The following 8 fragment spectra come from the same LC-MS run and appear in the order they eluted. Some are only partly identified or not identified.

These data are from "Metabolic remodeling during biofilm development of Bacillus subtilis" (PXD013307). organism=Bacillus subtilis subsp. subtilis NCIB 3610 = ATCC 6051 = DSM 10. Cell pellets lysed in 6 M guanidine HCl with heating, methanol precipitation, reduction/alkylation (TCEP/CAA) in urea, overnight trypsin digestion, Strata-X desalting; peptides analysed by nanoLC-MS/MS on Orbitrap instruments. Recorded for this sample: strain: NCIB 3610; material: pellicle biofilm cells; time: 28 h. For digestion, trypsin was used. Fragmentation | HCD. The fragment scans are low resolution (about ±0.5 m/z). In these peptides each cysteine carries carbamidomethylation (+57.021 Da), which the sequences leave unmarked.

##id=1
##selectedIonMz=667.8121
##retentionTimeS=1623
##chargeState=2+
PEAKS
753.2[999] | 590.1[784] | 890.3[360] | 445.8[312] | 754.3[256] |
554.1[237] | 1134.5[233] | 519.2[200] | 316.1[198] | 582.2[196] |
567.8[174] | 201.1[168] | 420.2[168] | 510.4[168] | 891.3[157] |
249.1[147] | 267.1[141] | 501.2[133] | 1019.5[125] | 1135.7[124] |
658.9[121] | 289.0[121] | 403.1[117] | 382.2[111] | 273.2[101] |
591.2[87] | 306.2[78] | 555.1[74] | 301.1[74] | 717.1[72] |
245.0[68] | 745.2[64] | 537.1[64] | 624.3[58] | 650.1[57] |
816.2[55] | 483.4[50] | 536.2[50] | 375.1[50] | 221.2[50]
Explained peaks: 753.2 y6, 590.1 y5, 890.3 y7, 445.8 y7++, 754.3 y6 isotope, 1134.5 y9, 519.2 y4, 316.1 b3, 582.2 b5, 567.8 y9++, 201.1 b2, 420.2 y3, 510.4 y8++, 891.3 y7 isotope, 501.2 y4-H2O, 1019.5 y8, 1135.7 y9 isotope, 658.9 precursor-H2O++, 289.0 y2-NH3, 403.1 y3-NH3, 591.2 y5 isotope, 306.2 y2, 745.2 b6, 624.3 y10++, 816.2 b7
Matches:
1. SLDEHYAVNMR, firm

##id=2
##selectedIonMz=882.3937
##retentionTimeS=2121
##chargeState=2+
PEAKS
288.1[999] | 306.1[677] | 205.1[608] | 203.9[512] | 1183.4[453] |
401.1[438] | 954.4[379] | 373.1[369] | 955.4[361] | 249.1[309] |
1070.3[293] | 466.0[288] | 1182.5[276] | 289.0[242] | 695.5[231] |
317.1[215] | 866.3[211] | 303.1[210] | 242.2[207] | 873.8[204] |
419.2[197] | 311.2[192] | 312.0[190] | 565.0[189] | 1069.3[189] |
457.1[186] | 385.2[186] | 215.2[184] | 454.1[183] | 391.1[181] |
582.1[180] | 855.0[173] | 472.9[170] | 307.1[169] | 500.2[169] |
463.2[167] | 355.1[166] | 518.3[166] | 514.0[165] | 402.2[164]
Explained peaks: 288.1 b3-H2O, 306.1 b3, 205.1 b2, 203.9 y2, 1183.4 b11, 401.1 b4-H2O, 954.4 y9, 1182.5 y11, 695.5 y6 or b6, 303.1 y3, 419.2 b4, 1069.3 y10 or b10, 391.1 a4, 582.1 b5, 402.2 b4-H2O isotope
Matches:
1. GM(+15.99)TLYLDGDSNDYVGK, firm

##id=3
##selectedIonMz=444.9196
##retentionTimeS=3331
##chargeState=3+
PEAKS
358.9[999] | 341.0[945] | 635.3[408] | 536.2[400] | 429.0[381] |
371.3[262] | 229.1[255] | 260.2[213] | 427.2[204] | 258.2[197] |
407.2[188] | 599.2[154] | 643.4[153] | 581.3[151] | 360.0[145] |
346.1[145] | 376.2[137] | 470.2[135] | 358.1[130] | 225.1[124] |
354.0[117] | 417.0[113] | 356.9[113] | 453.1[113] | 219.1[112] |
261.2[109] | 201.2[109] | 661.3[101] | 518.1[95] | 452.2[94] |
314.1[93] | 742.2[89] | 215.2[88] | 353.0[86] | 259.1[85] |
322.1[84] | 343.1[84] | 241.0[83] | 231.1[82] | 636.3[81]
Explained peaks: 635.3 y5, 536.2 y4, 260.2 y2, 258.2 b2, 407.2 y3, 599.2 b5, 470.2 b4, 453.1 b4-NH3, 452.2 b4-H2O, 343.1 a3, 241.0 b2-NH3, 636.3 y5 isotope
Matches:
1. QELVEVVEFLK, firm

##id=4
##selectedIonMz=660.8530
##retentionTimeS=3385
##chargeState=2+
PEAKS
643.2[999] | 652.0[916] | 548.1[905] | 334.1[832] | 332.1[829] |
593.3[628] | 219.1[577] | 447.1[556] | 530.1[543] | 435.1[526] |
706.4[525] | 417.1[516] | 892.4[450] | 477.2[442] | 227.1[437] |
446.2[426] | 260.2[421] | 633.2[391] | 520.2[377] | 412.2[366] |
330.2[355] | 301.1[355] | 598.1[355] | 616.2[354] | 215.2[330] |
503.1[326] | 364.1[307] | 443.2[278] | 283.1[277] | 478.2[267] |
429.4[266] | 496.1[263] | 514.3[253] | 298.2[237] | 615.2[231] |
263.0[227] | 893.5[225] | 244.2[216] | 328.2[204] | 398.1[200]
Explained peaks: 652.0 precursor-H2O++, 593.3 y5, 706.4 y6, 892.4 y7, 227.1 b2-NH3, 446.2 y4, 260.2 y2, 412.2 b4-NH3, 301.1 b3, 283.1 b3-H2O, 615.2 b5, 893.5 y7 isotope, 244.2 b2
Matches:
1. QDGQWLFSVLK, firm

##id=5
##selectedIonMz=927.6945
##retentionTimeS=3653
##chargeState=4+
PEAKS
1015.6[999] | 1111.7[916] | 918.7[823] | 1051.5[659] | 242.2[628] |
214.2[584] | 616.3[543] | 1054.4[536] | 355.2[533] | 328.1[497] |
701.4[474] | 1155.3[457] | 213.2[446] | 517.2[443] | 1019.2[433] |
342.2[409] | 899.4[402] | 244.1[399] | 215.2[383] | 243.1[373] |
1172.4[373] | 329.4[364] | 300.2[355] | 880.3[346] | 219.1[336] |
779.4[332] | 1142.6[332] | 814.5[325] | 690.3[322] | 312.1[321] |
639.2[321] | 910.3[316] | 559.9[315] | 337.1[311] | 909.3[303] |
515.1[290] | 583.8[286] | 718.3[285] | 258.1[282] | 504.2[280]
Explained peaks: 1015.6 y17++, 1019.2 b20++, 1172.4 y9, 690.3 b6, 312.1 y2
Matches:
1. QTYIALGNMMTAAAQIGVDSCPIEGFQYDHIHR, tentative

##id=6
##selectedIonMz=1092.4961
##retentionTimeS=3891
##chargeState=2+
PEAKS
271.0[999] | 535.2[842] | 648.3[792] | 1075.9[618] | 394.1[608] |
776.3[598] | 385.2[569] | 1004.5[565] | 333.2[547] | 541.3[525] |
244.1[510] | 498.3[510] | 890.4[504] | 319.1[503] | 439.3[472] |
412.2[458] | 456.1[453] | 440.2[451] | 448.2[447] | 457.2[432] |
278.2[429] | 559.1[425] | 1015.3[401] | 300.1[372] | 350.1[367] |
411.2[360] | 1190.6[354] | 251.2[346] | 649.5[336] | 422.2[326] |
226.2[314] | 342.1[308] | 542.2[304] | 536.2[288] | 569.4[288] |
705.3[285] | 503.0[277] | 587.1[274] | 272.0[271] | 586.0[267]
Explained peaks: 244.1 y2, 278.2 b3, 1015.3 y9, 226.2 y2-H2O, 503.0 y5
Matches:
1. GGYLDGTDNYIFSFMGMAPK, tentative

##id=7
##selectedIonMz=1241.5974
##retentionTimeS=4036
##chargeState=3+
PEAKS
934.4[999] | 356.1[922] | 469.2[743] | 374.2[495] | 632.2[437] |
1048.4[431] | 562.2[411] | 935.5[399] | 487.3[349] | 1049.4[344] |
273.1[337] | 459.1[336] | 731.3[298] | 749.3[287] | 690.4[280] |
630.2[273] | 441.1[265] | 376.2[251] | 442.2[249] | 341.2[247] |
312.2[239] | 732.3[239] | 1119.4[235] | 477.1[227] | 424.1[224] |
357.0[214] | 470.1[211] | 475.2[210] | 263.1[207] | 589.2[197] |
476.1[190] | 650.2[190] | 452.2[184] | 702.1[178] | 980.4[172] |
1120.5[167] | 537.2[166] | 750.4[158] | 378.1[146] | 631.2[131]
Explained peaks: 934.4 y7, 356.1 b4-H2O, 469.2 b5-H2O, 374.2 b4, 632.2 b6-H2O, 1048.4 y8, 562.2 y4, 935.5 y7 isotope, 487.3 b5, 1049.4 y8 isotope, 273.1 b3, 731.3 b7-H2O, 749.3 b7, 690.4 y5, 312.2 y2, 1119.4 y9, 357.0 b4-H2O isotope, 470.1 b5-H2O isotope, 475.2 y3, 650.2 b6, 1120.5 y9 isotope, 750.4 b7 isotope
Matches:
1. SGQTIYVLFDEPYSQLIYDEELANPFQSYHR, good

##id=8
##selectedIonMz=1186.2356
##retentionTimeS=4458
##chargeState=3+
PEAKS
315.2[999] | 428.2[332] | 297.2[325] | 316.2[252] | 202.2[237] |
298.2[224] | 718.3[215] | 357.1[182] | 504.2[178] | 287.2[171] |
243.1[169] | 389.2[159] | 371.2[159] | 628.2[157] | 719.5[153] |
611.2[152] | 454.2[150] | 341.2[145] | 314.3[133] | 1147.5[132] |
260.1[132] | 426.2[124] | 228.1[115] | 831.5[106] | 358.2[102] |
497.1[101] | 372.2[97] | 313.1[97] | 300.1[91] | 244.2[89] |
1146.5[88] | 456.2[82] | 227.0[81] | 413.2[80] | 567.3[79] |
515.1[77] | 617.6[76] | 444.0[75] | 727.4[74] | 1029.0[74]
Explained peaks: 315.2 b3, 428.2 b4, 297.2 b3-H2O, 202.2 b2, 718.3 y6, 504.2 y4, 287.2 a3, 243.1 y2-NH3, 389.2 y3, 371.2 y3-H2O, 628.2 b6, 611.2 b6-NH3, 260.1 y2, 831.5 y7, 1146.5 y10, 727.4 b7
Matches:
1. NSLIEAVCELDEELM(+15.99)DKYLEGEEITIDELK, good